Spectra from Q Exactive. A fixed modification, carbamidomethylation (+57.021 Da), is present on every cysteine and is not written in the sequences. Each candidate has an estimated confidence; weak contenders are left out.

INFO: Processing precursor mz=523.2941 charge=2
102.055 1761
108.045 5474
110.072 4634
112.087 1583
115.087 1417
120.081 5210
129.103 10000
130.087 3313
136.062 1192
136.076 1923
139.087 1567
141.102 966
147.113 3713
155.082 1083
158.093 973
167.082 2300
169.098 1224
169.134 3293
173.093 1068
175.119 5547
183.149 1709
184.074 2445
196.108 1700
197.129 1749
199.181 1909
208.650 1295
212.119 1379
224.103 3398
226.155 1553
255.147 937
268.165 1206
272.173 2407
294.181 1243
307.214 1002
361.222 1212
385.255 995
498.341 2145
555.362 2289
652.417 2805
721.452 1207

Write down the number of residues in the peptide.
9 residues long.

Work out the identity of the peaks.
imm. R-NH3 (112.087) | y1-NH3+ (158.093) | y1+ (175.119) | a2+ (199.181) | y2-NH3+ (255.147) | PGL internal (268.165) | y2+ (272.173) | y7-H3PO4++ (361.222) | y3+ (385.255) | y4+ (498.341) | y5+ (555.362) | y6+ (652.417)

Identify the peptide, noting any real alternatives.
LLS(ph)PGLIPR
Reliability: 0.99

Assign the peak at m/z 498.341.
The ion at m/z 498.341 is y4+, corresponding to the last 4 residues (LIPR), charge 1+.

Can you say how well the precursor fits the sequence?
Calculated m/z: 523.2939; error: +0.3 ppm.

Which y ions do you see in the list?
y1, y2, y3, y4, y5 and y6.